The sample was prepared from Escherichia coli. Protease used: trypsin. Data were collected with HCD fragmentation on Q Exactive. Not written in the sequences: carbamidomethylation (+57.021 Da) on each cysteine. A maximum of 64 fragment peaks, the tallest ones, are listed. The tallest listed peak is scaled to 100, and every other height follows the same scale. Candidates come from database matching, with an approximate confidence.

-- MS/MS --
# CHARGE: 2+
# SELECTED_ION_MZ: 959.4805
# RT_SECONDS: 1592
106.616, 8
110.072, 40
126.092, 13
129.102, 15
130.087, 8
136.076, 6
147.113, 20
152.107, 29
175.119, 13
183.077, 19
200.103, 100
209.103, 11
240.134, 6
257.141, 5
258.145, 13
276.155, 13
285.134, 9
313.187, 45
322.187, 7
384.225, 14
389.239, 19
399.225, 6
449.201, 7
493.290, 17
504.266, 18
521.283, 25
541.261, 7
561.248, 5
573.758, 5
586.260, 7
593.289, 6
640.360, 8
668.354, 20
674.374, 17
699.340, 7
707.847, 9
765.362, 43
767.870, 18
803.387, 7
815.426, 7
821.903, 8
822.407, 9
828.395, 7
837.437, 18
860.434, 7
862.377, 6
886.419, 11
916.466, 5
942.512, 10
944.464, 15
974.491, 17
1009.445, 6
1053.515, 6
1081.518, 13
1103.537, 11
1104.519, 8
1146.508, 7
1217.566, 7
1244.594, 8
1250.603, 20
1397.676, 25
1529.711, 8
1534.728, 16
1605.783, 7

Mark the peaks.
y(1) +K (147.113), y(2) +E (276.155), y(3) +L (389.239), y(4) +D (504.266), y(5) +K(ac) (674.374), y(6) +Y (837.437), y(7) +H (974.491), y(8) +E (1103.537), y(9) +F (1250.603), y(10) +F (1397.676), y(10)²⁺ (699.340), y(11) +H (1534.728), y(11)²⁺ (767.870), y(12) +A (1605.783), y(12)²⁺ (803.387), b(2) +AQ (200.103), b(3) +I (313.187), b(4) +A (384.225), b(5) +H (521.283), b(6) +F (668.354), b(7) +F (815.426), b(8) +E (944.464), b(9) +H (1081.518), b(9)²⁺ (541.261), b(10) +Y (1244.594), b(11)²⁺ +K(ac) (707.847), b(12) +D (1529.711), b(12)²⁺ (765.362), b(13)²⁺ +L (821.903), b(14)²⁺ +E (886.419), y(1)-H2O (129.102), y(1)-NH3 (130.087), y(2)-H2O (258.145), b(2)-NH3 (183.077), a(5) (493.290), a(6) (640.360), a(8) (916.466), internal AH (209.103), internal HF-CO (257.141), internal HF (285.134), internal IAH (322.187), internal K(ac)DL (399.225), internal YK(ac)D (449.201), internal HFFE (561.248), internal HYK(ac)D (586.260), imm. H (110.072), imm. K(ac)-NH3 (126.092), imm. Y (136.076), b(13)²⁺ 13C (822.407)

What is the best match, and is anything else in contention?
AQIAHFFEHYK(ac)DLEK
Confidence: very likely
Could also be: none in contention